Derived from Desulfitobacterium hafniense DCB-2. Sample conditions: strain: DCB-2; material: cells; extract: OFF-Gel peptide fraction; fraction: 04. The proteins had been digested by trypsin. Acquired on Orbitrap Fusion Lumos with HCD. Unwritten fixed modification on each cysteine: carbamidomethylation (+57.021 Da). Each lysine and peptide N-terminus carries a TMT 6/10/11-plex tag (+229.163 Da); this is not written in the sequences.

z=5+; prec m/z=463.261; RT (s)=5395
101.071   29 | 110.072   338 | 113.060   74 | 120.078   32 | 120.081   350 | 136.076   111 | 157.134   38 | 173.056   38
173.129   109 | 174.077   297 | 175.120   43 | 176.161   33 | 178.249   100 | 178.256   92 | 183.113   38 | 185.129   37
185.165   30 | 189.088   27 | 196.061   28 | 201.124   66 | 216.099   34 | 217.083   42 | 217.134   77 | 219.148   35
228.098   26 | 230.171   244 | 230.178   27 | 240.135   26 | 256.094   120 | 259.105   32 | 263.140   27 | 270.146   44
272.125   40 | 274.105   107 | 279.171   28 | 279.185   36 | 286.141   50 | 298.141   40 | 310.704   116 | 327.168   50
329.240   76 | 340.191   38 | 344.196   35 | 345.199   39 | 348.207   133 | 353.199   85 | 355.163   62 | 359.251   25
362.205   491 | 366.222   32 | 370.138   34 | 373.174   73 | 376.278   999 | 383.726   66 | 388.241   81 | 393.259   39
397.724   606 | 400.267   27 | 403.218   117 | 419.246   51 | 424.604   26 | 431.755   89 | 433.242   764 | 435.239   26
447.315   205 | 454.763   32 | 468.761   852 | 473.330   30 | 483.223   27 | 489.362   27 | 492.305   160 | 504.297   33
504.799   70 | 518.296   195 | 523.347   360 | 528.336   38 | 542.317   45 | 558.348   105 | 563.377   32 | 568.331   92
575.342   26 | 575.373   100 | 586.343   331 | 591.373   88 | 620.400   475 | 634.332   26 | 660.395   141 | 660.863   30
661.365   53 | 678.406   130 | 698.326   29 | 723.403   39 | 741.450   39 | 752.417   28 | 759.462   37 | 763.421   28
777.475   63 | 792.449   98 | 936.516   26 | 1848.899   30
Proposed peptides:
* GTPTHAAAVIGDTVGDPFK (very high, 99%)
Elemental formula: C98[13C]8H168N24[15N]2O31
Theoretical neutral mass: 2311.2578 Da
Matched intensity: 66%
Bonds covered: 12 of 18
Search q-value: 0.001
Protein: Putative K(+)-stimulated pyrophosphate-energized sodium pump (hppA, B8FXV7)
Protein positions: 627-645
Order not shown by the fragments: G1-T2, P3-T4, I10-D12, T13-V14, G15-D16
Fragment annotation: 376.28 [y1], 468.76 [b8++], 433.24 [b7++], 397.72 [b6++], 362.21 [b5++], 620.40 [y3], 523.35 [y2], 120.08 [F immonium], 110.07 [H immonium], 586.34 [b4], 230.17 [tag ion], 518.30 [b9++], 256.09 [internal GDT-H2O], 310.70 [y3++], 173.13 [internal TV-CO], 274.11 [internal GDT], 558.35 [a4], 792.45 [y5], 568.33 [b4-H2O], 353.20 [b5-H2O++], 388.24 [b2], 373.17 [internal GDTV], 201.12 [internal TV], 286.14 [internal IGD], 217.08 [internal DT], 272.13 [internal VGD], 723.40 [b5], 173.06 [internal GD], 183.11 [internal TV-H2O], 660.86 [b12++], 189.09 [internal DT-CO], 936.52 [b8], 359.25 [y1-NH3]